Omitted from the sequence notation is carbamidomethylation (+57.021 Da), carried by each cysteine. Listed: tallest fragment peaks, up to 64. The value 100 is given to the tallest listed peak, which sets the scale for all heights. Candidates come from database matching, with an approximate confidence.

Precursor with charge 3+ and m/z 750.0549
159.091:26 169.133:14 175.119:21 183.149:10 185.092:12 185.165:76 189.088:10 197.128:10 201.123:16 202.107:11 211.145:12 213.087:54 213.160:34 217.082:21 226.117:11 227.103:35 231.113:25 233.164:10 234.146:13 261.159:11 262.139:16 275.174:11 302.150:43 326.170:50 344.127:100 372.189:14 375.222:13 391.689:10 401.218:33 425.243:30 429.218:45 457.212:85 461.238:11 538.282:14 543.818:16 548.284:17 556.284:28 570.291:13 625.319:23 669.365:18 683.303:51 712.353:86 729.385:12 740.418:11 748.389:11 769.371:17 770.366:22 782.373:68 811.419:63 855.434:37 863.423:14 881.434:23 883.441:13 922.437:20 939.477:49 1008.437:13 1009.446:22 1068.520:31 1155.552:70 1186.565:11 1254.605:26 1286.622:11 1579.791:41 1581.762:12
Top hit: LVPDMIPEVVSEQVSSYLS[Formyl]K - 90%
Modified residues: formylation on S19; Monoisotopic mass: 2247.1345 Da; Mass error: +3.7 ppm; Share of listed intensity explained: 53%; Bond coverage: 14 of 19; Source protein: Cytosolic non-specific dipeptidase (Cndp2, Q9D1A2); Position in protein: 344-363; Neutral mass: 2247.143 Da
Fragment ions: y2 262.14 | y3 375.22 | y4 538.28 | y5 625.32 | y6 712.35 | y7 811.42 | y8 939.48 | y9 1068.52 | y10 1155.55 | y11 1254.61 | y14 1579.79 | b2 213.16 | b4 425.24 | b5 556.28 | b6 669.37 | y8-NH3 922.44 | y8-H2O++ 461.24 | a2 185.17 | PEV internal 326.17 | PDM internal 344.13 | PDMI internal 457.21 | PDMIPE internal 683.30

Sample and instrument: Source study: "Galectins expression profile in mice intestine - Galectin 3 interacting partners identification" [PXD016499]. Sampled organism(s): Mus musculus. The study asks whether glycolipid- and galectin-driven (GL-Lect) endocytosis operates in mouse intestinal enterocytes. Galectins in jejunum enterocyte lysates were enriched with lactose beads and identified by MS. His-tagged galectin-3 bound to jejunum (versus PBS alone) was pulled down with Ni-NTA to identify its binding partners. The sample: strain: C57BL/6; material: jejunum enterocytes. Protein cleavage by trypsin. Fragmentation mode: HCD.